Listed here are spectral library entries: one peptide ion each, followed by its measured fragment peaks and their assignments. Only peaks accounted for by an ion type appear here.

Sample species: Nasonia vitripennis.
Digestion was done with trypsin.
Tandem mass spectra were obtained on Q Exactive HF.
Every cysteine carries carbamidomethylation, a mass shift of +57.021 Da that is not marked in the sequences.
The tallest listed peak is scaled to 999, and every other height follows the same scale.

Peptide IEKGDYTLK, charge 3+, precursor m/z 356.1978
84.04 30 Imm-E-H2O
84.08 240 Imm-K-NH3
86.10 999 Imm-L/I
101.11 22 Imm-K
102.06 47 Imm-E
129.10 616 y1-H2O
130.09 138 y1-NH3
136.08 112 Imm-Y
147.11 258 y1
215.14 33 a2
260.20 76 y2
361.24 46 y3
404.21 28 y7-NH3^2
412.73 42 y7^2
437.16 21 internal GDYT
468.24 167 y8-H2O^2
477.25 26 y8^2
524.31 43 y4
678.34 24 y6-H2O
696.35 176 y6
Posterior probability: 99%